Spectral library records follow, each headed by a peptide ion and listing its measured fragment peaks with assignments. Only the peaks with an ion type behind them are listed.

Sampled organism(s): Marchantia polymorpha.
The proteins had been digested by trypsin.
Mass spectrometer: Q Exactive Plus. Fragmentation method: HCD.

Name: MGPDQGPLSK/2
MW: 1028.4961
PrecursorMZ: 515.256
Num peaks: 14
104.053 46 imm(M)
129.102 28 y1-H2O
130.086 19 y1-NH3
147.113 32 y1
189.070 14 b2
234.144 26 y2
421.224 100 y8 2+
449.734 30 y9 2+
501.303 33 y5
612.333 13 y6-NH3
629.364 18 y6
744.386 29 y7
841.442 18 y8
898.457 49 y9
Est. probability: 99%

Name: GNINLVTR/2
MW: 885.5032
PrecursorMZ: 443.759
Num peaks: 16
155.045 17 b2-NH3
172.071 62 b2
175.119 35 y1
183.113 10 internal VT-H2O
200.139 12 internal NI-CO
201.123 12 internal VT
228.134 19 internal NI
268.129 8 b3-NH3
276.166 31 y2
285.155 9 b3
375.235 45 y3
382.172 9 b4-NH3
488.319 50 y4
585.335 18 y5-NH3
602.361 100 y5
715.444 31 y6
Est. probability: 99%

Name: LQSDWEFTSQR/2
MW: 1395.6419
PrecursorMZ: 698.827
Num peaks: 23
101.071 5 imm(Q)
120.081 7 imm(F)
159.091 8 imm(W)
175.118 11 y1
214.154 5 a2
216.097 4 internal QS
225.122 20 b2-NH3
242.149 45 b2
303.176 3 y2
329.181 5 b3
331.125 3 internal QSD
390.208 10 y3
444.207 3 b4
491.255 14 y4
633.276 15 y10-H2O 2+
638.323 28 y5
749.353 2 y6-H2O
767.365 24 y6
953.443 33 y7
1068.469 19 y8
1137.494 5 y9-H2O
1155.502 100 y9
1266.536 8 y10-NH3
Est. probability: 99%